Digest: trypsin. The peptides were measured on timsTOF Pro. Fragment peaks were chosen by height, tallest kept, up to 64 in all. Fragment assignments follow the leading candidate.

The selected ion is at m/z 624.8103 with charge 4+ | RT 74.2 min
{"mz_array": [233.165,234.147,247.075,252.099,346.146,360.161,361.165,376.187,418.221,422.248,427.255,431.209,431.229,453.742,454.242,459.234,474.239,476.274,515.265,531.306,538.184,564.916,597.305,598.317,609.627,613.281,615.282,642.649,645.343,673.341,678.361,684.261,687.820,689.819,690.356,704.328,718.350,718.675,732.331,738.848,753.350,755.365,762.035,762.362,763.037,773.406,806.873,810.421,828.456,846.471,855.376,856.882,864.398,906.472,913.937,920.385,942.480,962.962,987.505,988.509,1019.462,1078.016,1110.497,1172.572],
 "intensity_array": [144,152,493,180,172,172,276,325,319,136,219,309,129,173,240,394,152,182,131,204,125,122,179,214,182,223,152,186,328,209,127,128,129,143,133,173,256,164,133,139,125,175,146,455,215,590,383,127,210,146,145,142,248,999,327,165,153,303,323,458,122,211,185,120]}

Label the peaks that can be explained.
y2 = 234.147, internal VMD = 346.146, internal MDL = 360.161, internal DLVV = 427.255, internal PWF = 431.209, y7^2+ = 453.742, b4 = 459.234, y4 = 476.274, internal PWFIE = 673.341, y11^2+ = 687.820, y18^3+ = 718.350, y19^3+ = 762.035, y13^2+ = 806.873, y14-NH3^2+ = 855.376, y7 = 906.472, y16^2+ = 962.962, y9 = 1172.572

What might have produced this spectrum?
LVMDLVVNHTSDEHPWFIESK
Match confidence: secure, 99%

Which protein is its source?
Glycosyl hydrolase family 13 catalytic domain-containing protein (EDS130_LOCUS3052, A0A813QER8, Adineta ricciae), residues 128 to 148; number of other genes with the same peptide: 11.

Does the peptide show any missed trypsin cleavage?
Count: 0.

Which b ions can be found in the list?
b4.